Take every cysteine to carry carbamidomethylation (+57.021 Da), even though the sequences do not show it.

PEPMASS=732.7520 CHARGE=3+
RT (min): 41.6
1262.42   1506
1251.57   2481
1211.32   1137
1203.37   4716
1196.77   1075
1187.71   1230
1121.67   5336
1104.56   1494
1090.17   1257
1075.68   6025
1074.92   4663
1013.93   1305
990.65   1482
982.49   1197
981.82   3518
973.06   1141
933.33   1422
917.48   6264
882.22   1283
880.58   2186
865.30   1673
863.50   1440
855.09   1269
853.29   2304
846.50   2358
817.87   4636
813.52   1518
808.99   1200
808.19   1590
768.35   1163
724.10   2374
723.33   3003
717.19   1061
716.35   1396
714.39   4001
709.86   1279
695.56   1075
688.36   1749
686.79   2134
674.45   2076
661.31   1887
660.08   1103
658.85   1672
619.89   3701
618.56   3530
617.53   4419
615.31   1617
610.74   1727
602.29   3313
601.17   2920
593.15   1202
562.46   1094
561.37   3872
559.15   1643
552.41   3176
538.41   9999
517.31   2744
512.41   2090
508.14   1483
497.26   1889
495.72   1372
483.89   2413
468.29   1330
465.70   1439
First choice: QGTAKPALIIGAPIGFVGAAESK, firm
Precursor error: +1.3 ppm
Matched intensity: 38%
Fragment ions:
1262.42   1506 <?>
1251.57   2481 <?>
1211.32   1137 <?>
1203.37   4716 <?>
1196.77   1075 <?>
1187.71   1230 <?>
1121.67   5336 <b12>
1104.56   1494 <?>
1090.17   1257 <?>
1075.68   6025 <y11>
1074.92   4663 <?>
1013.93   1305 <?>
990.65   1482 <?>
982.49   1197 <?>
981.82   3518 <?>
973.06   1141 <?>
933.33   1422 <?>
917.48   6264 <b20++>
882.22   1283 <b19++>
880.58   2186 <b9>
865.30   1673 <y9>
863.50   1440 <b9-NH3>
855.09   1269 <?>
853.29   2304 <?>
846.50   2358 <b18++>
817.87   4636 <b17++>
813.52   1518 <?>
808.99   1200 <?>
808.19   1590 <?>
768.35   1163 <b16++>
724.10   2374 <?>
723.33   3003 <?>
717.19   1061 <?>
716.35   1396 <?>
714.39   4001 <?>
709.86   1279 <?>
695.56   1075 <?>
688.36   1749 <?>
686.79   2134 <?>
674.45   2076 <?>
661.31   1887 <y7>
660.08   1103 <?>
658.85   1672 <y14++>
619.89   3701 <?>
618.56   3530 <?>
617.53   4419 <?>
615.31   1617 <?>
610.74   1727 <?>
602.29   3313 <y13++>
601.17   2920 <?>
593.15   1202 <?>
562.46   1094 <?>
561.37   3872 <b12++>
559.15   1643 <?>
552.41   3176 <b12-H2O++>
538.41   9999 <y11++>
517.31   2744 <?>
512.41   2090 <?>
508.14   1483 <?>
497.26   1889 <?>
495.72   1372 <?>
483.89   2413 <?>
468.29   1330 <b5-H2O>
465.70   1439 <?>

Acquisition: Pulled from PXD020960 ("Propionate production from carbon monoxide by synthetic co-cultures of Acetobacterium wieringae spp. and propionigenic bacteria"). Organisms in this study: Acetobacterium wieringae and Anaerotignum neopropionicum DSM 3847. Digestion of the proteins employed trypsin. Fragmentation by CID; spectra measured on LTQ Orbitrap. Fragments were measured at unit resolution, so match them within 0.5 m/z.